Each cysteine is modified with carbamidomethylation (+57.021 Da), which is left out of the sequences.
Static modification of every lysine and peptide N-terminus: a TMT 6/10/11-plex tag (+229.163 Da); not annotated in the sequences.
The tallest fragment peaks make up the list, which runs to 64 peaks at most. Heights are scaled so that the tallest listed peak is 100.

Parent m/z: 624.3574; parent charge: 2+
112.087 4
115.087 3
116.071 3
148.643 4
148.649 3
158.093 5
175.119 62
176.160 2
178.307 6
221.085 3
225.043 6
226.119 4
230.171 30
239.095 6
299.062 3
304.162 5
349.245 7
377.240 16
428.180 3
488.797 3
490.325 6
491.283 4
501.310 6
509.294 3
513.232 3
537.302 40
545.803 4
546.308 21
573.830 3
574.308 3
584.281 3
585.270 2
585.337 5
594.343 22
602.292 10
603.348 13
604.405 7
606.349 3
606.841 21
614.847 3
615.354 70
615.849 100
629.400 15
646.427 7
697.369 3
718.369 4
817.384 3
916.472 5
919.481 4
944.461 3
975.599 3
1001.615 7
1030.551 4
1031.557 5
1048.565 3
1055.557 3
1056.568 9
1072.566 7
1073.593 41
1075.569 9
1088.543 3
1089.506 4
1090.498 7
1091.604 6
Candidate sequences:
1. FIRPQSDR, 70%
2. something else, 30%
Measured neutral mass: 1246.700 Da
Assignments:
112.087 4 immonium R-NH3
115.087 3 unassigned
116.071 3 unassigned
148.643 4 unassigned
148.649 3 unassigned
158.093 5 y1-NH3
175.119 62 y1
176.160 2 unassigned
178.307 6 unassigned
221.085 3 unassigned
225.043 6 unassigned
226.119 4 internal PQ
230.171 30 whole tag
239.095 6 unassigned
299.062 3 unassigned
304.162 5 unassigned
349.245 7 a1
377.240 16 b1
428.180 3 internal PQSD
488.797 3 unassigned
490.325 6 b2
491.283 4 unassigned
501.310 6 unassigned
509.294 3 unassigned
513.232 3 unassigned
537.302 40 b7++
545.803 4 unassigned
546.308 21 unassigned
573.830 3 unassigned
574.308 3 unassigned
584.281 3 y5-H2O
585.270 2 y5-NH3
585.337 5 unassigned
594.343 22 unassigned
602.292 10 y5
603.348 13 unassigned
604.405 7 unassigned
606.349 3 unassigned
606.841 21 unassigned
614.847 3 unassigned
615.354 70 parent-H2O++
615.849 100 parent-NH3++
629.400 15 b3-NH3
646.427 7 b3
697.369 3 unassigned
718.369 4 unassigned
817.384 3 unassigned
916.472 5 unassigned
919.481 4 unassigned
944.461 3 unassigned
975.599 3 unassigned
1001.615 7 unassigned
1030.551 4 unassigned
1031.557 5 unassigned
1048.565 3 unassigned
1055.557 3 unassigned
1056.568 9 b7-NH3
1072.566 7 unassigned
1073.593 41 b7
1075.569 9 unassigned
1088.543 3 unassigned
1089.506 4 unassigned
1090.498 7 unassigned
1091.604 6 unassigned

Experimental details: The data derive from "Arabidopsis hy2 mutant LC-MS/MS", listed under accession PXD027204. The specimen is from Arabidopsis thaliana. Recorded for this sample: strain: Col-4; material: seedlings; genotype: wild type; medium: half-strength Murashige and Skoog, 1% sucrose, agar; fraction: 5. The proteins underwent trypsin digestion. Tandem mass spectra were obtained on Orbitrap Fusion Lumos by means of HCD fragmentation.